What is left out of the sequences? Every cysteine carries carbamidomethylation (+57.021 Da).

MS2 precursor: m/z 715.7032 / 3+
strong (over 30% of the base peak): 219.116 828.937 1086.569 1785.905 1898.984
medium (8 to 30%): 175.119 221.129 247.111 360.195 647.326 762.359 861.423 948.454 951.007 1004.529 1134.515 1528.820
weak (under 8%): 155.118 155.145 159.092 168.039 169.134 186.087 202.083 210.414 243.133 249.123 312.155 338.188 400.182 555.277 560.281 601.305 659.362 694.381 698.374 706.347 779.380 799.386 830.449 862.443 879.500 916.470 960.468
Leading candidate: M[Oxidation]VLEGATLIDVGGESTRPGAR
Confidence in the match: 90%
Calculated monoisotopic mass: 2144.0896 Da
Mass error: -0.8 ppm
Intensity explained: 62%
Bond coverage: 7 of 20
Taxon: Pseudomonas aeruginosa
Peak assignments: 1898.984 = y19; 1785.905 = y18; 828.937 = y17 2+; 219.116 = a2; 1086.569 = y11; 1528.820 = y15; 175.119 = y1; 247.111 = b2; 360.195 = b3; 601.305 = y12 2+; 243.133 = int. LE

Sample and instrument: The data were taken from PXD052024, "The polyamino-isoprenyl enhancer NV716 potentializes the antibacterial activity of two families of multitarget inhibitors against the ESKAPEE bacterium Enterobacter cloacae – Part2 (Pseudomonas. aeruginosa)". Sample source (organism): Pseudomonas aeruginosa BWHPSA046. Sample conditions: strain: PAO1; material: total cell lysate; extract: streptavidin enrichment of desthiobiotin-clicked proteins. Digestion was done with trypsin. The instrument in this experiment was Q Exactive Plus. Fragment m/z values are singly charged equivalents where a charge could be assigned, and as recorded otherwise.